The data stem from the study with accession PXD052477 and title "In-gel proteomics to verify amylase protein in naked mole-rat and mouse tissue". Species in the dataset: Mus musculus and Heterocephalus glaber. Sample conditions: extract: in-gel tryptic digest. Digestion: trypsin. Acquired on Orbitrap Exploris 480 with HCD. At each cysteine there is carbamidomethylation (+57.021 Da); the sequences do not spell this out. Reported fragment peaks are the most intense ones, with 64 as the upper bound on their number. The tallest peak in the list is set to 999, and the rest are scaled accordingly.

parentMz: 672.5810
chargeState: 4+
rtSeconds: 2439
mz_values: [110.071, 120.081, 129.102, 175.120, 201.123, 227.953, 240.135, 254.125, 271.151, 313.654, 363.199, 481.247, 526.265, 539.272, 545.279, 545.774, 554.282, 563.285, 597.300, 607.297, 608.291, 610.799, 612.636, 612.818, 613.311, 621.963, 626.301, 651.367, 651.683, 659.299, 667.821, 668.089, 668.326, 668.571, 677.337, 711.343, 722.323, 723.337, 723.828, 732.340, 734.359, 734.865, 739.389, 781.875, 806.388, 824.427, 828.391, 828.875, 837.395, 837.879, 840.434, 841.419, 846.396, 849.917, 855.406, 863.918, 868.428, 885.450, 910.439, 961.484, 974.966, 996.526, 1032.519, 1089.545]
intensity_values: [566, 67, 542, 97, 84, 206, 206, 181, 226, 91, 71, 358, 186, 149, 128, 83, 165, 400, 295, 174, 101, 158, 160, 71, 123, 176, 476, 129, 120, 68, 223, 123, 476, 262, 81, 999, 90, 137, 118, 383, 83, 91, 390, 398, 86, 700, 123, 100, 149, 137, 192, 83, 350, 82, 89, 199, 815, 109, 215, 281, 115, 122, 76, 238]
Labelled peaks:
y(1) +R	175.120
y(3) +ST	363.199
y(4) +Y	526.265
y(5) +A	597.300
y(6) +N	711.343
y(7) +L	824.427
y(8) +H	961.484
y(8)^2	481.247
y(9) +A	1032.519
y(10) +G	1089.545
y(10)^2	545.279
y(11)^2 +M	610.799
y(12)^2 +N	667.821
y(13)^2 +E	732.340
y(14)^2 +V	781.875
y(15)^2 +E	846.396
y(16)^2 +K	910.439
y(16)^3	607.297
y(17)^2 +E	974.966
y(22)^3	806.388
b(2) +NR	271.151
b(5) +PGN	539.272
b(6) +S	626.301
b(6)^2	313.654
b(7) +L	739.389
b(8) +E	868.428
b(9) +K	996.526
b(10)^2 +E	563.285
b(11)^2 +V	612.818
b(12)^2 +E	677.337
b(13)^2 +N	734.359
b(15)^2 +MG	828.391
b(16)^2 +A	863.918
b(17)^3 +H	621.963
y(12)-17^2	659.299
y(13)-18^2	723.337
y(13)-17^2	723.828
y(15)-18^2	837.395
y(15)-17^2	837.879
b(2)-17	254.125
b(6)-18	608.291
b(10)-18^2	554.282
b(16)-17^2	855.406
a(8)	840.434
precursor-17^4	668.326
SL internal	201.123
imm. H	110.071
b(13)^2 isotope	734.865
Candidate: NRPGNSLEKEVENMGAHLNAYSTR, probability 99%
Modifications: none | Bond coverage: 19 of 23 | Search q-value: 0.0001 | Source protein: Cytochrome b-c1 complex subunit 1, mitochondrial (LOC101719627, G5AVL7) | Position in protein: 103-126 | Protein's organism: Heterocephalus glaber | Residues the ladder does not order: N1-R2, P3-N5, S22-T23